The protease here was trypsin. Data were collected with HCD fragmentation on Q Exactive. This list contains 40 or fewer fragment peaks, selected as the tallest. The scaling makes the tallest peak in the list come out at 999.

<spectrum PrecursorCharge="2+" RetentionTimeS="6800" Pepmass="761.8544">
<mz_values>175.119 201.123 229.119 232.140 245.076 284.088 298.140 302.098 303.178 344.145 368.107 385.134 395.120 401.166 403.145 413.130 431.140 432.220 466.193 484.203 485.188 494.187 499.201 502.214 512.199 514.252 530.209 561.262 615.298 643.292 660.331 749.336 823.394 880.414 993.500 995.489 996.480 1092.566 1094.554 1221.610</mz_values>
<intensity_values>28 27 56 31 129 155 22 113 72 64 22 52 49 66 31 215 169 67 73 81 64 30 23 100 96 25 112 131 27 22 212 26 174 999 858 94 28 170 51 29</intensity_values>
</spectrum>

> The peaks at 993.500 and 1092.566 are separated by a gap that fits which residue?
A residue mass of 99.068, that of valine (V), matches the observed gap of 99.066.

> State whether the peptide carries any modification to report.
None.

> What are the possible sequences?
#1 EGDEVLGYVEEAGR, firm

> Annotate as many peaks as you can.
m/z 175.119: y(1)
m/z 232.140: y(2)
m/z 303.178: y(3)
m/z 432.220: y(4)
m/z 561.262: y(5)
m/z 660.331: y(6)
m/z 823.394: y(7)
m/z 880.414: y(8)
m/z 993.500: y(9)
m/z 1092.566: y(10)
m/z 1221.610: y(11)
m/z 302.098: b(3)
m/z 431.140: b(4)
m/z 530.209: b(5)
m/z 643.292: b(6)
m/z 284.088: b(3)-H2O
m/z 413.130: b(4)-H2O
m/z 512.199: b(5)-H2O
m/z 403.145: a(4)
m/z 502.214: a(5)
m/z 615.298: a(6)
m/z 201.123: int(EV-CO)
m/z 229.119: int(EV)
m/z 245.076: int(DE)
m/z 344.145: int(DEV)
m/z 401.166: int(GDEV)